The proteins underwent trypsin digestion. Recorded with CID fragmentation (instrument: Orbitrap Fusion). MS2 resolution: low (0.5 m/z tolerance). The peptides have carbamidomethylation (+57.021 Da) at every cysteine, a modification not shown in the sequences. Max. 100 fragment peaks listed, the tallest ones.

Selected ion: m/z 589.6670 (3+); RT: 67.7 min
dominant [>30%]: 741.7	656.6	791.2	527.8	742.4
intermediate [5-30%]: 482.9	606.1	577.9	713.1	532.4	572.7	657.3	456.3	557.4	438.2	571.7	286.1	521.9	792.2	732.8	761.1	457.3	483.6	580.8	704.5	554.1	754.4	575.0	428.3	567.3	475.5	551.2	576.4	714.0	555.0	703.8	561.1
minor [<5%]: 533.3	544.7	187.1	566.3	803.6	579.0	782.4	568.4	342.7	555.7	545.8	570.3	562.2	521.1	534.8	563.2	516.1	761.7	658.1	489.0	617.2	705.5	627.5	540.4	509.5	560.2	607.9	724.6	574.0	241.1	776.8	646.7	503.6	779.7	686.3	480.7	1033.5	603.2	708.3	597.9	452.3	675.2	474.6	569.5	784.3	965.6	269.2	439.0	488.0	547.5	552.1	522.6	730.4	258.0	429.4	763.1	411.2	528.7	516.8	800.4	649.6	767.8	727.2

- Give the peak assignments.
  730.4 y6, 482.9 y8++ +PH, 532.4 y9++ +V, 606.1 y10++ +F, 656.6 y11++ +T, 713.1 y12++ +L, 741.7 y13++ +G, 791.2 y14++ +V, 527.8 y14+++, 187.1 b2 +GE, 286.1 b3 +V, 456.3 b5 +GL, 557.4 b6 +T, 803.6 b8 +FV, 521.9 y14-H2O+++, 438.2 y11+++ or b5-H2O, 732.8 y13-H2O++ or y13-NH3++

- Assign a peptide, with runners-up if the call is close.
  GEVGLTFVPHLTPMIR
Confidence: firm, 99%

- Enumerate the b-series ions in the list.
  b2, b3, b5, b6 and b8.

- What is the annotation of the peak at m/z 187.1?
  The ion b2 accounts for m/z 187.1: the first 2 residues (GE), charge 1+.